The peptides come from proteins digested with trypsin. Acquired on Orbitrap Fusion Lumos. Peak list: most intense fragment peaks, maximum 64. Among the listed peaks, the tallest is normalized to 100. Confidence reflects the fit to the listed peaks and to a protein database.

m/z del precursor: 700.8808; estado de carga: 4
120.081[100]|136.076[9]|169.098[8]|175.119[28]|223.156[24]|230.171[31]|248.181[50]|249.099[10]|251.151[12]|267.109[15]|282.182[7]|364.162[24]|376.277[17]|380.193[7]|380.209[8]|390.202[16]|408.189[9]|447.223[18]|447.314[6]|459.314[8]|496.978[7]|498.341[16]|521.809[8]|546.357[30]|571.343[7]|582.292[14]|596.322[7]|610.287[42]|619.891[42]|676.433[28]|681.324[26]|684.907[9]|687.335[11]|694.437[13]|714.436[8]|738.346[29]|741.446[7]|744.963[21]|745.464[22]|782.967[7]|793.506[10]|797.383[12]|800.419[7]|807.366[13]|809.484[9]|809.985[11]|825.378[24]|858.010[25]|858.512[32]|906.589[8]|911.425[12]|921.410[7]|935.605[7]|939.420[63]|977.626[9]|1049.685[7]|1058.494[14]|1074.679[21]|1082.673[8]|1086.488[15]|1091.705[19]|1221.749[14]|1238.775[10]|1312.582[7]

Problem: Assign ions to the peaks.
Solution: 175.119 (y(1)); 498.341 (y(4)); 1091.705 (y(10)); 546.357 (y(10)++); 1238.775 (y(11)); 619.891 (y(11)++); 676.433 (y(12)++); 744.963 (y(13)++); 496.978 (y(13)+++); 809.484 (y(14)++); 858.010 (y(15)++); 390.202 (b(1)); 447.223 (b(2)); 610.287 (b(3)); 681.324 (b(4)); 738.346 (b(5)); 825.378 (b(6)); 939.420 (b(7)); 1086.488 (b(8)); 1312.582 (b(10)); 694.437 (y(6)-NH3); 793.506 (y(7)-NH3); 906.589 (y(8)-NH3); 977.626 (y(9)-NH3); 1074.679 (y(10)-NH3); 1221.749 (y(11)-NH3); 807.366 (b(6)-H2O); 921.410 (b(7)-H2O); 582.292 (a(3)); 797.383 (a(6)); 911.425 (a(7)); 1058.494 (a(8)); 169.098 (internal-PA); 223.156 (internal-HI-CO); 249.099 (internal-EH-H2O); 251.151 (internal-HI); 267.109 (internal-EH); 282.182 (internal-PAL); 364.162 (internal-PEH); 380.193 (internal-EHI); 120.081 (Imm-F); 136.076 (Imm-Y); 230.171 (tag ion); 745.464 (y(13)++ M+1); 809.985 (y(14)++ M+1); 858.512 (y(15)++ M+1)

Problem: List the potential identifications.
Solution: (tmt)-C(cam)GYAGSNFPEHIFPALVGRPIIR
Confidence in the match: high, 99%